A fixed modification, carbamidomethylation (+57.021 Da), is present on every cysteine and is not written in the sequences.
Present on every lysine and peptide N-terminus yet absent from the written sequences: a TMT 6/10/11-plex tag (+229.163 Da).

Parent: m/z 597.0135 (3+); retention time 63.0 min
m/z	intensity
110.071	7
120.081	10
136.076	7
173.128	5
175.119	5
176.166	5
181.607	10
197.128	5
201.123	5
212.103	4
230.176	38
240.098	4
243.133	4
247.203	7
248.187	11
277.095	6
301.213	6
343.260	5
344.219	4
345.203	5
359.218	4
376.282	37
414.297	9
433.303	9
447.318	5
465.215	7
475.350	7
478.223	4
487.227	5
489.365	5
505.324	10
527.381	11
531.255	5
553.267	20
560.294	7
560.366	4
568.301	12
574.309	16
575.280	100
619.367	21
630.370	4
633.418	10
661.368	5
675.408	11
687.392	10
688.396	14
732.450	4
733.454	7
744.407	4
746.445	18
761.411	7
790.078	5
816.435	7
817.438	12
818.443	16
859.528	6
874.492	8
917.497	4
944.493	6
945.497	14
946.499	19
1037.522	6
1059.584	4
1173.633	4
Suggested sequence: NTELEQLINEK
Match confidence: 99%
PTMs: only the fixed ones | Molecular formula: C72[13C]8H135N17[15N]2O26 | Precursor mass error: +8.5 ppm | Matched intensity: 17% | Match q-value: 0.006 | Protein match: GTP cyclohydrolase 1 type 2 homolog (ybgI, P0AFP8) | Protein's organism: Escherichia coli | Neutral mass: 1788.019 Da | Order not shown by the fragments: T2-E3
Peak annotations:
y1 376.282
y2 505.324
y3 619.367
y4 732.450
b1 344.219
b3 574.309
b4 687.392
b5 816.435
b6 944.493

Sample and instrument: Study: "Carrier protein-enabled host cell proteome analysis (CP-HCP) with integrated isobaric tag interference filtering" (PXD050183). Species sampled: Escherichia coli. Sample details: strain: DH5-alpha; material: cell lysate digest; medium: LB broth. Proteins were proteolysed with trypsin. The fragmentation method was HCD, and the measurements were made on Orbitrap Fusion.